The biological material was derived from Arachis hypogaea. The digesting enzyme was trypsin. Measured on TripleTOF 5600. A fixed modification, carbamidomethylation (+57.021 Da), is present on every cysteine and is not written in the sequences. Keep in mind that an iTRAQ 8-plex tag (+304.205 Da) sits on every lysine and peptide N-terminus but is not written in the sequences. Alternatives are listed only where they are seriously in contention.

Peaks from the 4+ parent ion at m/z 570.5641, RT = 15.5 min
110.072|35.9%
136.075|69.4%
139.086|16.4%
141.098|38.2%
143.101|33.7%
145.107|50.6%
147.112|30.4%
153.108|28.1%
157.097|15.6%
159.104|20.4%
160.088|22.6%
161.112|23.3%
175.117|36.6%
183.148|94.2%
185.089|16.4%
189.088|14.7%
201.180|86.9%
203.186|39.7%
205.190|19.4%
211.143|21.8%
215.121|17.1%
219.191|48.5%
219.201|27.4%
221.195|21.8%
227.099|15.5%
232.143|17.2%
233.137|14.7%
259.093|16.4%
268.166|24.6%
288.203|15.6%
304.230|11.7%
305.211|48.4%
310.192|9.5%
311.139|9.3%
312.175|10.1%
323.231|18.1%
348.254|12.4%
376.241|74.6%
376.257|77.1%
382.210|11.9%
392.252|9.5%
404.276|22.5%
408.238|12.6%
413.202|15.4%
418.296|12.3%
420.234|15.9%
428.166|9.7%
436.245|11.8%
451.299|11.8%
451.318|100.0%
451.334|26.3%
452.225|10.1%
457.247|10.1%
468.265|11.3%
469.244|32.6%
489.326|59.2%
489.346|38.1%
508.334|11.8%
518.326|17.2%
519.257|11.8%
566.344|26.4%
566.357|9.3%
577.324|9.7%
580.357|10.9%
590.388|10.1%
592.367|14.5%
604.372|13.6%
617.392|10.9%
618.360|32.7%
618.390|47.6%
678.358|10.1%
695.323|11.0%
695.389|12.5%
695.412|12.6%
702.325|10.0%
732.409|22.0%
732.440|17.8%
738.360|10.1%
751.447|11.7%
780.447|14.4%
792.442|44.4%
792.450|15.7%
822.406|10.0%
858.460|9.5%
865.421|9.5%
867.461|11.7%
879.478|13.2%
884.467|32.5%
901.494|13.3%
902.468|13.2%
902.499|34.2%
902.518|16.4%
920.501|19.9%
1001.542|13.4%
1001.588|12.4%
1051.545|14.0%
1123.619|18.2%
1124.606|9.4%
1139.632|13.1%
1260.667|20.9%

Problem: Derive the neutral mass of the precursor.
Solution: That works out to 2278.227 Da: (m/z − 1.00728) × 4.

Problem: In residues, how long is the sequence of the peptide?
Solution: 16 residues long.

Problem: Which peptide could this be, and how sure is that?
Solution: ALENTSVPIGNSPEDK [confident]

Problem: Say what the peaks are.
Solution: internal PIG at 268.166, intact tag at 305.211, a1+ at 348.254, b1+ at 376.257, internal PIGN at 382.210, y1+ at 451.318, internal PIGNS at 469.244, b2+ at 489.326, y2+ at 566.344, a3+ at 590.388, y3-NH3+ at 678.358, y3+ at 695.389, b4+ at 732.409, y4+ at 792.442, y5+ at 879.478, b6-H2O+ at 902.499, b6+ at 920.501, b7-H2O+ at 1001.542, y9+ at 1260.667

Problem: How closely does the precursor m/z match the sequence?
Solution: m/z (calc) = 570.5639; error = +0.3 ppm.

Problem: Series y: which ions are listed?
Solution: y1, y2, y3, y4, y5 and y9.

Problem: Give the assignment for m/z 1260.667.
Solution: m/z 1260.667 is identified as y9+, representing the last 9 residues (PIGNSPEDK), charge 1+.